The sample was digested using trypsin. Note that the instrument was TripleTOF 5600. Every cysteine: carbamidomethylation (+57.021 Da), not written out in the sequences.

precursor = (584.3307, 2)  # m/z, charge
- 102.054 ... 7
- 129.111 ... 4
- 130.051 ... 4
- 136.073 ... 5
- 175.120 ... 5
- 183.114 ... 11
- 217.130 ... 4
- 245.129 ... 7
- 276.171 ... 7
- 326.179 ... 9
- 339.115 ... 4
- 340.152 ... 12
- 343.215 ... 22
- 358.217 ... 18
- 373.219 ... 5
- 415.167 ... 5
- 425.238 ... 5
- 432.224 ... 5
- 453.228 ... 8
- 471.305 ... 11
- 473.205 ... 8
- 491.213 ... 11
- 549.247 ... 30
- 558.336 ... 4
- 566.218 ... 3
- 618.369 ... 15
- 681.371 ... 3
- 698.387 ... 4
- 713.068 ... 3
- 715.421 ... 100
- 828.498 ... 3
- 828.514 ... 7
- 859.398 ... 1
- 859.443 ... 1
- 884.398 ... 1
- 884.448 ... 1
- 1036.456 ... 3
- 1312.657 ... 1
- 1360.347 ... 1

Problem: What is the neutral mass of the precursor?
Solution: Take the m/z, subtract 1.00728, multiply what remains by 2, and you get 1166.647 Da.

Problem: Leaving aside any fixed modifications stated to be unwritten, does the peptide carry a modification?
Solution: Yes, this peptide has cyclisation to pyroglutamate on the N-terminus.

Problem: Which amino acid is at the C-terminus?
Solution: Arginine (R)

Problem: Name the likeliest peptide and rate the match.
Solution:
1. [-17.0265]-QVEIPFKPAR (confidence 0.99)

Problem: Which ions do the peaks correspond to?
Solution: {"715.421": "y(6)+", "343.215": "y(3)+", "358.217": "y(6)++", "618.369": "y(5)+", "340.152": "b(3)+", "183.114": "a(2)+", "471.305": "y(4)+", "326.179": "y(3)-NH3+", "245.129": "internal-PF", "276.171": "internal-FK", "828.514": "y(7)+", "175.120": "y(1)+"}

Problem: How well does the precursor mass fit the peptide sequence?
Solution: The computed m/z is 584.3297; the error is therefore +1.8 ppm.